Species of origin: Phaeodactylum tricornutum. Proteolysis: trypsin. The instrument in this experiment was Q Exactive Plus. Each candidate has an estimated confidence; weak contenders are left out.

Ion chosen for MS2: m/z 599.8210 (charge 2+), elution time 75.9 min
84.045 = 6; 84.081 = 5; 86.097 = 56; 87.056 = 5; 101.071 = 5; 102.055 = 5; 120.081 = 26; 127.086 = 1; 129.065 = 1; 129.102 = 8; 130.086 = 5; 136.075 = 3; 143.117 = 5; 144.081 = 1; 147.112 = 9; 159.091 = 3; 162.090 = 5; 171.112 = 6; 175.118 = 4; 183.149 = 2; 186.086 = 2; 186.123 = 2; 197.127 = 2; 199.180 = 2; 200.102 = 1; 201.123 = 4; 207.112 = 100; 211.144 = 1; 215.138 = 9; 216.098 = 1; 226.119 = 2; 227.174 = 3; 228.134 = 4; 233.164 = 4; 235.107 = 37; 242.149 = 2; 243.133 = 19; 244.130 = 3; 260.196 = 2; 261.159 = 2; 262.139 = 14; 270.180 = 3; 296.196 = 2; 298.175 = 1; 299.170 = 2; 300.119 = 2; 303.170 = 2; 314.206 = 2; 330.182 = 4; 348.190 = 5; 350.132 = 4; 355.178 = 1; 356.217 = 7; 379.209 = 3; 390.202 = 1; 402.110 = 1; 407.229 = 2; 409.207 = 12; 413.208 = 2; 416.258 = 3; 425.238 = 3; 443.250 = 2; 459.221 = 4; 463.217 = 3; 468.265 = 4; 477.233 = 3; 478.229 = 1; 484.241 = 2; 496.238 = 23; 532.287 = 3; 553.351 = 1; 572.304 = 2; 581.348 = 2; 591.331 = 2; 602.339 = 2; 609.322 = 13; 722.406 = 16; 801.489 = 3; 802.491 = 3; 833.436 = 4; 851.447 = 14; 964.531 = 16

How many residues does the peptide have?
Residue count: 10.

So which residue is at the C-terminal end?
Lysine, K.

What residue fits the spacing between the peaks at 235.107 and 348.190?
Measured gap 113.083 versus residue mass 113.084: a match to leucine or isoleucine (L/I).

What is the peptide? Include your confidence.
  SFLELLSFDK (0.99)

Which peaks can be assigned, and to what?
207.112	a2+
86.097	immonium L/I
235.107	b2+
120.081	immonium F
496.238	y4+
243.133	internal-LE
964.531	y8+
722.406	y6+
851.447	y7+
262.139	y2+
609.322	y5+
409.207	y3+
147.112	y1+
215.138	internal-LE-CO
129.102	y1-H2O+
356.217	internal-LEL
84.045	immonium E-H2O
84.081	immonium K-NH3
348.190	b3+
102.055	immonium E
130.086	y1-NH3+
833.436	y7-H2O+
233.164	internal-FL-CO
330.182	b3-H2O+
459.221	b4-H2O+
201.123	internal-LS
350.132	internal-SFD
227.174	internal-LL
244.130	y2-H2O+
477.233	b4+
463.217	internal-LSFD
199.180	internal-LL-CO
572.304	b5-H2O+
261.159	internal-FL
296.196	internal-LLS-H2O
443.250	internal-ELLS
314.206	internal-LLS
478.229	y4-H2O+
390.202	internal-FLE